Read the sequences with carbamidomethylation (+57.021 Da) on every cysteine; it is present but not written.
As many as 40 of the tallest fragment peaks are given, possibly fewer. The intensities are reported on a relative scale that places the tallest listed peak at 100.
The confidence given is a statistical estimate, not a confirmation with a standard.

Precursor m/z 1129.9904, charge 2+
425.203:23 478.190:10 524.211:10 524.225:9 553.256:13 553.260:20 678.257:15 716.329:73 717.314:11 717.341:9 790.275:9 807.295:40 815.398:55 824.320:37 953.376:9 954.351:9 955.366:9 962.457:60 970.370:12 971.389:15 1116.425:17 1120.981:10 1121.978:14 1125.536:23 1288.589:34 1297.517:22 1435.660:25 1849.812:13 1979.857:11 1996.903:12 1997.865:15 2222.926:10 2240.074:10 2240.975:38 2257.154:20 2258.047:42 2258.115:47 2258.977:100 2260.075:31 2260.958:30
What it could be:
  DFFNGNEFYYFVYQDYK [99%]
Mods: none | Molecular formula: C111H135N21O31 | Calculated mass: 2257.9633 Da | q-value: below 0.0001 | Measured neutral mass: 2257.966 Da
Annotated peaks: precursor = 2258.98, y5 = 716.33, y7 = 962.46, y6 = 815.40, b7-NH3 = 807.30, b7 = 824.32, y9 = 1288.59, y10 = 1435.66, y3 = 425.20, y8 = 1125.54, b10 = 1297.52, y4 = 553.26, b9-H2O = 1116.43, b6-NH3 = 678.26, b8 = 971.39, y14 = 1849.81, y15 = 1996.90, y15-NH3 = 1979.86, b4 = 524.21, precursor-H2O(2+) = 1120.98, b8-NH3 = 954.35, b8-H2O = 953.38

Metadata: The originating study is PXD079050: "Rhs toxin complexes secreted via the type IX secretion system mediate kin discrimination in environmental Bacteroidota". Organism(s): Chryseobacterium nematophagum. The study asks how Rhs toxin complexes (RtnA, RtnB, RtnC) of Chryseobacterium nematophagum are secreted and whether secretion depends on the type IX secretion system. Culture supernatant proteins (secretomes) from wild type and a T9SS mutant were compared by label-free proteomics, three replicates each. Proteins were digested with trypsin. Recorded on timsTOF HT.